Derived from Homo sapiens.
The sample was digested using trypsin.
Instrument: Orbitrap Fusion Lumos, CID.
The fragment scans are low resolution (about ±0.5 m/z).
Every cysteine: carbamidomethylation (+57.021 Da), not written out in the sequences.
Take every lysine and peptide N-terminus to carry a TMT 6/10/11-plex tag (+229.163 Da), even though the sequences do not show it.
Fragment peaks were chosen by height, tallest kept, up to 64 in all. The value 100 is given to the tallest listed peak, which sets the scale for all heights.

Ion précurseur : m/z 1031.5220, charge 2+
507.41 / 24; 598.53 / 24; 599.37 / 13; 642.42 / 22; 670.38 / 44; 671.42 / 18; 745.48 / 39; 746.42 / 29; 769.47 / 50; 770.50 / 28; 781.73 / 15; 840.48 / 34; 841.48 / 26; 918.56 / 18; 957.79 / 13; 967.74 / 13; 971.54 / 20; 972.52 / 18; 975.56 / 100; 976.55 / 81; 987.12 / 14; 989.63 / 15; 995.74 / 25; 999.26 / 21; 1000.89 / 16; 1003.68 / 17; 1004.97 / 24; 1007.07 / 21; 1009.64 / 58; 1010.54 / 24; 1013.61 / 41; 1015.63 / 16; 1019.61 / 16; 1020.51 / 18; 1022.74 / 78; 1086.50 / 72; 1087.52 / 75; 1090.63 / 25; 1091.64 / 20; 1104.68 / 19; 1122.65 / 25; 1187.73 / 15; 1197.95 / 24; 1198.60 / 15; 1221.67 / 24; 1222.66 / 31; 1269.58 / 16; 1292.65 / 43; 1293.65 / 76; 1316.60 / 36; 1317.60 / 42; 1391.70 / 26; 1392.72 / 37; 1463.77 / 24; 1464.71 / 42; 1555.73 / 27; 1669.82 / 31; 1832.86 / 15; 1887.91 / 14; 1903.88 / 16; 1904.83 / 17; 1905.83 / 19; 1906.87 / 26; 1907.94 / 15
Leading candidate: YNYVAMDTEFPGVVAR selected as M+1
Certainty: high, 90%
Calculated mass: 2060.0240 Da
Backbone bonds with an ion: 9 of 15
Order not fixed by the main ion series: Y1-N2, P11-R16
Ion assignments:
b2	507.41
y6	598.53
a3	642.42
b3	670.38
b3 M+1	671.42
y7	745.48
b4	769.47
b4 M+1	770.50
b5	840.48
b6	971.54
y9	975.56
b7	1086.50
y10	1090.63
y10 M+1	1091.64
b8	1187.73
y11	1221.67
y12	1292.65
b9	1316.60
y13	1391.70
b10	1463.77